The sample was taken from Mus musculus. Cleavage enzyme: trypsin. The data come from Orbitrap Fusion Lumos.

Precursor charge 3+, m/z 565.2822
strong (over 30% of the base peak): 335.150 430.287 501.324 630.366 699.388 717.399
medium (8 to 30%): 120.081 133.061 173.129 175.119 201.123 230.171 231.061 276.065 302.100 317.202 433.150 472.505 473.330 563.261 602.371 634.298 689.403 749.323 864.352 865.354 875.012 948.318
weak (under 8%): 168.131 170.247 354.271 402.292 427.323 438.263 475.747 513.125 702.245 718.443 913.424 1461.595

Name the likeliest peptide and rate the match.
(tmt)-SLAESIDDALN(deam)C(cam)R, probability 99%

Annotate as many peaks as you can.
  173.129 internal-SI-CO
  175.119 y1
  201.123 internal-SI
  230.171 intact tag
  231.061 internal-DD
  276.065 internal-N(deam)C(cam)
  302.100 internal-DDA
  317.202 b1
  335.150 y2
  402.292 a2
  430.287 b2
  433.150 y3-NH3
  473.330 a3
  501.324 b3
  563.261 y4
  602.371 a4
  630.366 b4
  634.298 y5
  689.403 a5
  699.388 b5-H2O
  717.399 b5
  749.323 y6
  864.352 y7

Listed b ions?
b1, b2, b3, b4 and b5.

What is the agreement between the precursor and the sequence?
A theoretical m/z of 565.2803 puts the error at +3.3 ppm.

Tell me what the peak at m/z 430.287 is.
For m/z 430.287, the assignment is b2: the first 2 residues (SL), charge 1+.